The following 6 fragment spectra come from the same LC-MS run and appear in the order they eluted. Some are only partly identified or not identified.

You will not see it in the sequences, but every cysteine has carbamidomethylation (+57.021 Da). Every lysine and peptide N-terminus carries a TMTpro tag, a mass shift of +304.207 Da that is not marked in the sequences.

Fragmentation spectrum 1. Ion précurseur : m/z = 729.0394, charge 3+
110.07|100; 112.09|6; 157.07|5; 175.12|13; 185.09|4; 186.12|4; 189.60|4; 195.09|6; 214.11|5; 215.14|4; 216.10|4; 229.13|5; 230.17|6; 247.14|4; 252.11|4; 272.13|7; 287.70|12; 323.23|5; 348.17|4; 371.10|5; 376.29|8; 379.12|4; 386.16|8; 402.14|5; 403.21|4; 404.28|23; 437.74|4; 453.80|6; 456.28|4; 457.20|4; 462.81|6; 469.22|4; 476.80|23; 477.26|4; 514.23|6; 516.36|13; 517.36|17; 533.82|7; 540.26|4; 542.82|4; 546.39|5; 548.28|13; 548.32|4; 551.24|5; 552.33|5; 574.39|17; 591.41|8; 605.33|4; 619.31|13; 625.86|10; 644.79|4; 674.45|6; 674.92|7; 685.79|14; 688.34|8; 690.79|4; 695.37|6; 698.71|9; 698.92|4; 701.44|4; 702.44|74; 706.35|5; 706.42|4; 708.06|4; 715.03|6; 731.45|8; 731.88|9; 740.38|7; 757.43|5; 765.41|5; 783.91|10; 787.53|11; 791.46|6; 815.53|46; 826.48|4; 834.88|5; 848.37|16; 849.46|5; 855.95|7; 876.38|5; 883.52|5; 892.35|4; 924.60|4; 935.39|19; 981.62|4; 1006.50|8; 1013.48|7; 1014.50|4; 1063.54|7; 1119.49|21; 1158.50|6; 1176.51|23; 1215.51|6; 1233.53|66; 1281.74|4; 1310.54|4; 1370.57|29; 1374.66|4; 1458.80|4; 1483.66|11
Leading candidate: VLGQLHGGPSSCS(-h2o)ATGTNR, 65% / VLGQLHGGPSS(-h2o)CSATGTNR, 25%
Same sequence; the site is what is uncertain.
Organism: Achromobacter lyticus
Peak identities (best match):
imm(H)	110.07
b4	702.44
y13	1233.53
b5	815.53
y14	1370.57
b1	404.28
y12	1176.51
b6^2	476.80
y11	1119.49
y9	935.39
b3	574.39
b2	517.36
y8	848.37
y14^2	685.79
y1	175.12
y5	548.28
y6	619.31
y15	1483.66
a5	787.53
b13^2	783.91
b10^2	625.86
a1	376.29
y7	688.34
y2-NH3	272.13
b8^2	533.82
b12-H2O^2	740.38
a4	674.45
internal HG	195.09
y12-H2O	1158.50
imm(R-NH3)	112.09
y13-H2O	1215.51
y11-H2O^2	551.24
y17^2	834.88
a3	546.39
internal TN	216.10
internal HGG	252.11
internal PS	185.09

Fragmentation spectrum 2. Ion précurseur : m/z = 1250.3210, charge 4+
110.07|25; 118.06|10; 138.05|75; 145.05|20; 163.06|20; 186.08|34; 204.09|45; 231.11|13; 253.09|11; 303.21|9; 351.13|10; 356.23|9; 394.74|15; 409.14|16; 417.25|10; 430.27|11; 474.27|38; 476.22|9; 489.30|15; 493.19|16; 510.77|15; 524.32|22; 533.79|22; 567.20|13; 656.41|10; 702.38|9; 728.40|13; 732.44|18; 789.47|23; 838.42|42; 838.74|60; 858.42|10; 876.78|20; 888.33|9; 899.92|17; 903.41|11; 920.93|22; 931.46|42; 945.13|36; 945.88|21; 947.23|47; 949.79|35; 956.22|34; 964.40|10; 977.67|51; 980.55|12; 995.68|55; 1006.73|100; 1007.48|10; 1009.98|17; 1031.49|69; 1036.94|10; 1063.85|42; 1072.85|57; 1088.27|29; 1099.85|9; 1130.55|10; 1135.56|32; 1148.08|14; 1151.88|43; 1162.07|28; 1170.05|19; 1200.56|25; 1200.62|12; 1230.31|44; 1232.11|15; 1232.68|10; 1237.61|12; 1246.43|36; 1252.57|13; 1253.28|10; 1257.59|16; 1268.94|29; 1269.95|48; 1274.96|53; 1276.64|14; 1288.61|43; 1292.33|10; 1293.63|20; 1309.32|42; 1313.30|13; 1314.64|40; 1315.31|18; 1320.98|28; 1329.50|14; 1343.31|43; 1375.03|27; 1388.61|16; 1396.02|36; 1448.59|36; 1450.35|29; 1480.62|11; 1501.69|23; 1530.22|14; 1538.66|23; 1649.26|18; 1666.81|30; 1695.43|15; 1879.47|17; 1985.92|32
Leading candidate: CLCKPNFQGTHCELCAPGFYGPGCQPCQCSSPGVADDR picked at isotope +2, 30% / SLLPDASITMCPSCFQM(ox)FHSEDYELLVLQHGCCPYCRR, 10% / another sequence or form, 60%
The fragments do not clearly separate these candidates.
Peak identities (best match):
b15^3	838.74
y13	1448.59
imm(H)	110.07
y17^2	945.88
b15^2	1257.59
y9	903.41
y16-H2O^2	888.33
y4	476.22

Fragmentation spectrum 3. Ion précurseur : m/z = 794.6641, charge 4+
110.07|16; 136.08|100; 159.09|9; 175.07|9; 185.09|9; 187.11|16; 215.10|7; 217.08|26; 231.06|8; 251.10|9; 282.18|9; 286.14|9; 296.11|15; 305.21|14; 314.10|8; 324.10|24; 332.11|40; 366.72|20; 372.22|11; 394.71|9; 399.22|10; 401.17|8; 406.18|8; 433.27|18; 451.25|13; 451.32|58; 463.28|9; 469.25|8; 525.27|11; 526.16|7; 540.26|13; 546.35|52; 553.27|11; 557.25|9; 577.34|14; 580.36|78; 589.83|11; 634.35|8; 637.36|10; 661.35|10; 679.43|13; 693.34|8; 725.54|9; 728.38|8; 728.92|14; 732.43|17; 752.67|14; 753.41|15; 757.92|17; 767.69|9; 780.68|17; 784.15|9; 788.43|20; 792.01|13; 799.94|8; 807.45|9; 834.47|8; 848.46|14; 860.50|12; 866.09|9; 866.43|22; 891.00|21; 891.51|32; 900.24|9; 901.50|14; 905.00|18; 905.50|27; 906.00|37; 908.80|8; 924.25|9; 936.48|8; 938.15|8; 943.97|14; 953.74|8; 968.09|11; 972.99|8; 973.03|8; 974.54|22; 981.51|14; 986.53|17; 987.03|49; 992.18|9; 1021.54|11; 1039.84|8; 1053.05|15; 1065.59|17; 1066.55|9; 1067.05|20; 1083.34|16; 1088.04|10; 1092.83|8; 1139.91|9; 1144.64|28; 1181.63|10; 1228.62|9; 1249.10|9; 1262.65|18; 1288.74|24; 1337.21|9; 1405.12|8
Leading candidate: SANGPGLYLIHGPNLYCYSDVEK, 99%
Calculated monoisotopic mass: 3174.6305 Da | Organism: Homo sapiens | Stretches of unproven order: S1-A2, N3-G4, P5-G6, Y8-N14, Y18-D20
Peak identities:
imm(Y)	136.08
y2	580.36
y1	451.32
b15^2 2nd isotope	906.00
b15^2 isotope	905.50
b17^2 isotope	1067.05
b6	788.43
y19-H2O^2	1262.65
b15^2	905.00
b16^2	986.53
imm(H)	110.07
b14^2	848.46
b7	901.50
cleaved tag	305.21
y3	679.43
b2	463.28
b17^2	1066.55
b20^2	1249.10
internal HGPN	406.18
b4	634.35
internal CYSD	526.16

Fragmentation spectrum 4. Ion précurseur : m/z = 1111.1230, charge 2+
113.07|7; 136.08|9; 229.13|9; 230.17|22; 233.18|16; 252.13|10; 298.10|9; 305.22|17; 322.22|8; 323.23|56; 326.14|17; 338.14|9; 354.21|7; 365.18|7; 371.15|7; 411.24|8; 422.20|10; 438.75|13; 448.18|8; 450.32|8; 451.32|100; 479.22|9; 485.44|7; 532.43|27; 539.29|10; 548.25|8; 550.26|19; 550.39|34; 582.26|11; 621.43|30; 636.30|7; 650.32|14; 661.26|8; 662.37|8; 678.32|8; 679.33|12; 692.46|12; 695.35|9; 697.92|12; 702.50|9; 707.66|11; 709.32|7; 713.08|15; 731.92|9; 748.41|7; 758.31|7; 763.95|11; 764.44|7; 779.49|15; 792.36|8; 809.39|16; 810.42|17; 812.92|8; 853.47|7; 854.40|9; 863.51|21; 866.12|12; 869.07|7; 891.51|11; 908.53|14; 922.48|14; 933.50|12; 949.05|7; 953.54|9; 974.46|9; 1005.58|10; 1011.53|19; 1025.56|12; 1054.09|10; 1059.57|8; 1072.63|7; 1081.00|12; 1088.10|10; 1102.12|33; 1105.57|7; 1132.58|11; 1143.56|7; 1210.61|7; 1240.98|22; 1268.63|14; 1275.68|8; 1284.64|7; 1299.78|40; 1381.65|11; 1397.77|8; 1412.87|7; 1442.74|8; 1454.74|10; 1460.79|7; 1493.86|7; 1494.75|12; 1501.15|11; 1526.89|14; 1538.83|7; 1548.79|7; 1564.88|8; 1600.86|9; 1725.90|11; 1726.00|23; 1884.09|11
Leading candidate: PGGNLGAQNLSESAAVK, 85% / another sequence or form, 15%
Calculated monoisotopic mass: 2220.2359 Da | Organism: Homo sapiens | Stretches of unproven order: P1-G3, N4-S11
Peak identities:
y1	451.32
y2	550.39
precursor-H2O^2	1102.12
y3	621.43
cleaved tag	305.22
y5	779.49
y6	908.53
y4	692.46
y6-NH3	891.51
b14	1600.86
b12	1442.74
y14^2	853.47
y12-H2O	1460.79

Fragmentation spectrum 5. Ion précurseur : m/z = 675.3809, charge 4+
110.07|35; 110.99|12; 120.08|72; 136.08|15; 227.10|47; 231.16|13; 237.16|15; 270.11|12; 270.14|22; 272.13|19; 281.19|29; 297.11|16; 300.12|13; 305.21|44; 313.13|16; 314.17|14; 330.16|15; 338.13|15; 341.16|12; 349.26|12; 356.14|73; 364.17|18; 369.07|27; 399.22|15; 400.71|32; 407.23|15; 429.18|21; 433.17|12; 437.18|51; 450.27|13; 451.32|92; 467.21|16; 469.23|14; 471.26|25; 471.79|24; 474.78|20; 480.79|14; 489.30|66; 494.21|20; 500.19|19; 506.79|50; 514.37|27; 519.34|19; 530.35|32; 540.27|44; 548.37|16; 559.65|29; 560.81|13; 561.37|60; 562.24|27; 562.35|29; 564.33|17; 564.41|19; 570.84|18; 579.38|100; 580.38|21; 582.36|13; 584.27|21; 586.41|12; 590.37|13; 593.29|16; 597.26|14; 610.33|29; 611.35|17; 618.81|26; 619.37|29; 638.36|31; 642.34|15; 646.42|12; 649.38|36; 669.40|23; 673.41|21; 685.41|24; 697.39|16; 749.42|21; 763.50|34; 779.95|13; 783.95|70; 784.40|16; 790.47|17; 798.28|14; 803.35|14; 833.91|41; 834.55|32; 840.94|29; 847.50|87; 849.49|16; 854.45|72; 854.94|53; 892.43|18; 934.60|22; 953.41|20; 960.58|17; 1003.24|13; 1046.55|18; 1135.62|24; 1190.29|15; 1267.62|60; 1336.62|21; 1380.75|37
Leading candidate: LNR(cit)TGLCYLPEELAALQK, 85% / LN(deam)RTGLCYLPEELAALQK, 15%
Same sequence; the site is what is uncertain.
Calculated monoisotopic mass: 2697.5021 Da | Organism: Homo sapiens | Stretches of unproven order: L1-T4, L9-L13, A15-L16
Peak identities (best match):
y2	579.38
y1	451.32
b5	847.50
y2-H2O	561.37
cleaved tag	305.21
y4	763.50
y5	834.55
y2-NH3	562.35
b6-H2O^2	471.79
b6	960.58
b4	790.47
imm(Y)	136.08
b8^2	642.34
b6^2	480.79
b7^2	560.81

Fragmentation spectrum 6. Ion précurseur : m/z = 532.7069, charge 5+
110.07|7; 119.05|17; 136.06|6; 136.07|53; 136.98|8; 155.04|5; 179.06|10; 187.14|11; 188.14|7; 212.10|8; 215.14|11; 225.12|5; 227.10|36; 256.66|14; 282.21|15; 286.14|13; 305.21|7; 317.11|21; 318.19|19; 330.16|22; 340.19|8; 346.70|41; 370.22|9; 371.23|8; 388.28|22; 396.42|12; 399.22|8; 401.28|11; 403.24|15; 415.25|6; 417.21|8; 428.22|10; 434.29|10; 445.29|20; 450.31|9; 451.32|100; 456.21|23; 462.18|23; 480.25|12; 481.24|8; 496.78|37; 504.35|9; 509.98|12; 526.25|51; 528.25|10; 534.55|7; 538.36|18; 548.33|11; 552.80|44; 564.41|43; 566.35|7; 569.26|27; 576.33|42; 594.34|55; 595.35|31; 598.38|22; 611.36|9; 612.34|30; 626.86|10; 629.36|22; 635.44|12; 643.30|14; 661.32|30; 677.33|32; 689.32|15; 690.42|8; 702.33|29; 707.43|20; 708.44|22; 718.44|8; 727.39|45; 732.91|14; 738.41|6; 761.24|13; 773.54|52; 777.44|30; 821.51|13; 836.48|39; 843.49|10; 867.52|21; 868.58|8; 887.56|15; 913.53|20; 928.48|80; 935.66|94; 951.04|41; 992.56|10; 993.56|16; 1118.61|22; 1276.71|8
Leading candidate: TSTILGDITSIPELADYIK picked at isotope +1, 90%
Calculated monoisotopic mass: 2657.5024 Da | Organism: Homo sapiens | Stretches of unproven order: T1-T3, L5-D7, T9-I11, P12-L14, A15-Y17
Peak identities:
y1	451.32
b3	594.34
imm(Y)	136.07
internal PELAD	526.25
y2	564.41
b3-H2O	576.33
y11^2	777.44
b4 isotope	708.44
y18-NH3^2	1118.61
internal DIT	330.16
b4	707.43
y5	913.53
internal LGD	286.14
y1-NH3	434.29
b7	992.56
y8^2	626.86
internal ILGD	399.22
cleaved tag	305.21
a3	566.35
internal STIL	415.25

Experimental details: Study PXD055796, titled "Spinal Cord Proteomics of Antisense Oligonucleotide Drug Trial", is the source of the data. Sample from Homo sapiens. The digesting enzyme was trypsin. For these measurements the instrument was Orbitrap Astral and fragmentation was done by HCD.